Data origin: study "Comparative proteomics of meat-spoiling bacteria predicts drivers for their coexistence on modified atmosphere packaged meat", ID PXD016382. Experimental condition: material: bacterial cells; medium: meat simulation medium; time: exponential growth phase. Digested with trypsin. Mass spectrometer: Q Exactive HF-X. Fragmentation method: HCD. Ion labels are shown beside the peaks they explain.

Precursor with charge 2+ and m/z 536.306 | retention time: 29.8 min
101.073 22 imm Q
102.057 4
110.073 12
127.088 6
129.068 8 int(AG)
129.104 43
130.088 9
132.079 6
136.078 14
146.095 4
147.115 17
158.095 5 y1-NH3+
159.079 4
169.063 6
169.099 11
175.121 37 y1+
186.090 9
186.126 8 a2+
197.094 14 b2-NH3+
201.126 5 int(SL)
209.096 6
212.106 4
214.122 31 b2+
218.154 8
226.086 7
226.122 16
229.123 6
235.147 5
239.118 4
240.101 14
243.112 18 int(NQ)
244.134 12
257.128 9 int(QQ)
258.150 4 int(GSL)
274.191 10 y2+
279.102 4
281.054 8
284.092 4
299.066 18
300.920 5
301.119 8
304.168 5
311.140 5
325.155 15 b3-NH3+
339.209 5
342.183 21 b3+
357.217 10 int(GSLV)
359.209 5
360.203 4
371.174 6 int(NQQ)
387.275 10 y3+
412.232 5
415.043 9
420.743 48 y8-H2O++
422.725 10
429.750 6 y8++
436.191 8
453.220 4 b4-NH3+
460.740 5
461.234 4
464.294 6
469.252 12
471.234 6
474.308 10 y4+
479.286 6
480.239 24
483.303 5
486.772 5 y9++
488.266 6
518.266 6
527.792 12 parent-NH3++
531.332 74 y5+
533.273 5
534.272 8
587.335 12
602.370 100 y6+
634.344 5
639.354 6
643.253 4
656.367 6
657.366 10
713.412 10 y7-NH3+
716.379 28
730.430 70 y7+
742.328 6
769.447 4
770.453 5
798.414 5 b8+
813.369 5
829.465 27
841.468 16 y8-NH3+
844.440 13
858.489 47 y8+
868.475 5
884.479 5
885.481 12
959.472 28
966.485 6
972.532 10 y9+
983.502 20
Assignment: VNQQAGSLVR [99%]
Modifications: none | Calculated monoisotopic mass: 1070.5833 Da | Share of listed intensity explained: 51% | Bond coverage: 9 of 9 | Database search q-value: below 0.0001 | Measured neutral mass: 1070.597 Da